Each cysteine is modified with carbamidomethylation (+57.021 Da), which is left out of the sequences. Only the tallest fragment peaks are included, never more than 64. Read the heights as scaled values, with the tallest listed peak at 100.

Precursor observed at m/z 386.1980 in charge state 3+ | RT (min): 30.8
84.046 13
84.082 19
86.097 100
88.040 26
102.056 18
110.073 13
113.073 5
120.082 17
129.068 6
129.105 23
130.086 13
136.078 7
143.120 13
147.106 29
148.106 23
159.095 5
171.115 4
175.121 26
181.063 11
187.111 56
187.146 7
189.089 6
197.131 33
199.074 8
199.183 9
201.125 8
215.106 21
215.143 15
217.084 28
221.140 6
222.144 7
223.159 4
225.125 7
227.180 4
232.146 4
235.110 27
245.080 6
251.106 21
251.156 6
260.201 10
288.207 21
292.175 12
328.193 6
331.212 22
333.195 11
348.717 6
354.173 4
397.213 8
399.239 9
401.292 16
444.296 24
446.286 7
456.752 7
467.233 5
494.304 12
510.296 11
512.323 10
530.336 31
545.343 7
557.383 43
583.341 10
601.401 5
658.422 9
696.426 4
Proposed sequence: DEDTIHIWK
Match probability: 80%
Could also be: other (20%)
Neutral mass: 1155.572 Da
Explained peaks:
imm. E-H2O 84.046
imm. K-NH3 84.082
imm. L/I 86.097
a1 88.040
imm. E 102.056
imm. H 110.073
y1-H2O 129.105
y1-NH3 130.086
imm. W 159.095
a2 217.084
b2 245.080
y4^2 292.175
y2 333.195
y5^2 348.717
y6^2 399.239
y3 446.286
y7^2 456.752
y4 583.341
y5 696.426

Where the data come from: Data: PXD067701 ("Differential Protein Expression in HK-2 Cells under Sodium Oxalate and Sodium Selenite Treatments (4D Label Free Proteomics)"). Organism(s): Homo sapiens. Peptides were generated by digestion with trypsin. Measured on Q Exactive (HCD).